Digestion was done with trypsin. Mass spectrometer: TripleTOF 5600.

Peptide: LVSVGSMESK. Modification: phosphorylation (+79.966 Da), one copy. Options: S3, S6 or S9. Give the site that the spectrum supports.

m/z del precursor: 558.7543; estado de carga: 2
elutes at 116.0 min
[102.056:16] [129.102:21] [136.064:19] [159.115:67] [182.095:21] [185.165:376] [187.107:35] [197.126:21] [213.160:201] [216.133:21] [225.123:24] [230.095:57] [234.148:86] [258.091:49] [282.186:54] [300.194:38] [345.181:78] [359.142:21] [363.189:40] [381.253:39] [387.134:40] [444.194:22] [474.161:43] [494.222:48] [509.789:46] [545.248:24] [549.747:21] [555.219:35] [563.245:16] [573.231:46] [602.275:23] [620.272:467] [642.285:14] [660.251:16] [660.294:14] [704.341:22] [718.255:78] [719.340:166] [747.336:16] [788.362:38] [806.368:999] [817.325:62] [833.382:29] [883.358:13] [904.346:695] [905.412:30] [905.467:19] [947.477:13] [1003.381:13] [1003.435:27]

The modification is assigned to S6: LVSVGS(ph)MESK. The ion evidence from b3 at 300.194, y6 at 718.255 and y7 at 817.325 matches a modified S6 and not a modification on S3. Putting the modification on S6 matches y2 at 234.148, y3 at 363.189 and y4 at 494.222; putting it on S9 does not.

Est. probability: 99%
Annotation: [(102.06, "Imm-E"), (129.10, "y1-H2O"), (185.17, "a2"), (213.16, "b2"), (216.13, "y2-H2O"), (234.15, "y2"), (282.19, "b3-H2O"), (300.19, "b3"), (345.18, "y3-H2O"), (363.19, "y3"), (381.25, "b4-H2O"), (494.22, "y4"), (549.75, "p-H2O++"), (563.25, "y5-H3PO4"), (620.27, "y6-H3PO4"), (718.26, "y6"), (719.34, "y7-H3PO4"), (806.37, "y8-H3PO4"), (817.33, "y7"), (883.36, "b8"), (904.35, "y8"), (1003.44, "y9")]